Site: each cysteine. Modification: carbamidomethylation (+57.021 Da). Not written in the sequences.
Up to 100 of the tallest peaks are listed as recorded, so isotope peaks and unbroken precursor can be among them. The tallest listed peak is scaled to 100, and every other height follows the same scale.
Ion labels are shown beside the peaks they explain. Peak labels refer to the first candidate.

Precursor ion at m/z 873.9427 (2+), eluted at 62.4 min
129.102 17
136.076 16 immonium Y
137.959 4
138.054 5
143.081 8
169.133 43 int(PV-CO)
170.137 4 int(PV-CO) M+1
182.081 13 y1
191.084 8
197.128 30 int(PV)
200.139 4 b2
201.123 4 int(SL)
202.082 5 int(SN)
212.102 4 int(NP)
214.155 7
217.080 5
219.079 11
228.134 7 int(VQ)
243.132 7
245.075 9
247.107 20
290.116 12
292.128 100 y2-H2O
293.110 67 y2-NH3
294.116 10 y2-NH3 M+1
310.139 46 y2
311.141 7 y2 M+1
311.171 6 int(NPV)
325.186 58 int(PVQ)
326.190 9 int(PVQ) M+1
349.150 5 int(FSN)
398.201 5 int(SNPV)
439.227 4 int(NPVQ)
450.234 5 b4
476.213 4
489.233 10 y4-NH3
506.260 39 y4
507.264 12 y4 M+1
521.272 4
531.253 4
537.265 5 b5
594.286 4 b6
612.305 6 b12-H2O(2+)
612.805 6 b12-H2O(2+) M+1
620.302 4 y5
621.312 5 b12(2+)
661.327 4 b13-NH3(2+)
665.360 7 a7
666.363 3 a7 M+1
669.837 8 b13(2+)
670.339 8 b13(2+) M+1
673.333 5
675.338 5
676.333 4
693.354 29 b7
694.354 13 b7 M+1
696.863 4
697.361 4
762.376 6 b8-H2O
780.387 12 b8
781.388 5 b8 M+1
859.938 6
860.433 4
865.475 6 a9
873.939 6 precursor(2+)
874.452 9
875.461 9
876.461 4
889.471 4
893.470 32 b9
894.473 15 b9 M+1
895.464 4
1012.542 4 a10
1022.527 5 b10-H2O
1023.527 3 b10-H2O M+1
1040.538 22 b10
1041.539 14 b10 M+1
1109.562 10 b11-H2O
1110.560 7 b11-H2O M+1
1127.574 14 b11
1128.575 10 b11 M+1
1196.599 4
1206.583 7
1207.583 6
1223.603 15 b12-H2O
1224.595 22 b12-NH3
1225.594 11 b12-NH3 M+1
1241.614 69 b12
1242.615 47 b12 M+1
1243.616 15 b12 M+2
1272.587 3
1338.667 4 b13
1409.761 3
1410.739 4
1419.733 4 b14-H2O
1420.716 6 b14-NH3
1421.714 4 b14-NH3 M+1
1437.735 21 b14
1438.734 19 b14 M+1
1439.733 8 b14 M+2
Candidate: KASYSGVSLFSNPVQY
Confidence in the match: 99%
Molecular formula: C80H119N19O25
Share of listed intensity explained: 83%
Backbone bonds with an ion: 13 of 15
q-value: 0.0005
Protein match: Decorin (DCN, P07585)
Position in protein: 321-336
Specificity: one end was not made by the enzyme
Order taken from the database: K1-A2, S3-Y4

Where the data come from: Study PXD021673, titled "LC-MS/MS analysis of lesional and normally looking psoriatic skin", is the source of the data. The material is from Homo sapiens. Sample details: material: healthy skin; clinical group: healthy volunteer. Digestion protease: trypsin. Fragmentation by HCD; spectra measured on Q Exactive.